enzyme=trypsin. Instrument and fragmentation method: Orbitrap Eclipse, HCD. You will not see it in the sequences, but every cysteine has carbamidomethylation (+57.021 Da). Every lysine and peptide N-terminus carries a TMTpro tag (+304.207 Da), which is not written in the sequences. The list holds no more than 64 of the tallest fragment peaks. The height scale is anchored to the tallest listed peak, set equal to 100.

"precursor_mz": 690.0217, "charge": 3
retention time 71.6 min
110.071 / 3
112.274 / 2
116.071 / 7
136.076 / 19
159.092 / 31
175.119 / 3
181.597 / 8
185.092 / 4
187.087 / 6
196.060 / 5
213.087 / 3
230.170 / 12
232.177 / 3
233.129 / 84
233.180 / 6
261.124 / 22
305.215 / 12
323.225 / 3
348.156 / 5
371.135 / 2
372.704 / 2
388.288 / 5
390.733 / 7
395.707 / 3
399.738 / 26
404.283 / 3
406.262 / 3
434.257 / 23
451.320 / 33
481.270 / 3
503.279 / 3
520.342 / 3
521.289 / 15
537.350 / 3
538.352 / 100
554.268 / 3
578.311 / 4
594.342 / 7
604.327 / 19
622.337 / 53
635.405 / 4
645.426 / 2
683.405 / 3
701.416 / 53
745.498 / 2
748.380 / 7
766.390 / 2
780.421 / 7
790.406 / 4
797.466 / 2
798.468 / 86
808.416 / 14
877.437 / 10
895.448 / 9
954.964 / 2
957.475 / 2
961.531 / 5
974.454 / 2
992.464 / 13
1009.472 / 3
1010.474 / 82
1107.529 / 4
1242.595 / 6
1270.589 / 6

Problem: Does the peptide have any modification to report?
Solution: No, there is none to report.

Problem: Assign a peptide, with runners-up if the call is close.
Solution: ESTWSDPYPYSK
ID confidence: high

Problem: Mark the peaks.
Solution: y1 = 451.320, y2 = 538.352, y3 = 701.416, y4 = 798.468, y4^2+ = 399.738, y5 = 961.531, y5^2+ = 481.270, b1 = 434.257, b2 = 521.289, b3 = 622.337, b4 = 808.416, b5 = 895.448, b6 = 1010.474, b7 = 1107.529, b8 = 1270.589, y2-H2O = 520.342, y3-H2O = 683.405, y4-H2O^2+ = 390.733, b2-H2O = 503.279, b3-H2O = 604.327, b4-H2O = 790.406, b5-H2O = 877.437, b6-H2O = 992.464, a1 = 406.262, a3 = 594.342, a4 = 780.421, a8 = 1242.595, int. DP-CO = 185.092, int. DP = 213.087, int. PY-CO = 233.129, int. PY = 261.124, int. PYS = 348.156, Imm-Y = 136.076, Imm-W = 159.092, cleaved tag = 305.215

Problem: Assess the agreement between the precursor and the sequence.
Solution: Calculation gives m/z 690.0221, hence an error of -0.7 ppm.

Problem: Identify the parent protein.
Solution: 3 beta-hydroxysteroid dehydrogenase/Delta 5-->4-isomerase type 1 (Hsd3b1, P24815), residues 148 to 159 (not unique: other genes encoding it, 2).

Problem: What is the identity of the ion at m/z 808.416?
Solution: m/z 808.416: b4, the first 4 residues (ESTW), charge 1+.

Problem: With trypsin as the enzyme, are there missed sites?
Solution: Missed cleavages: none.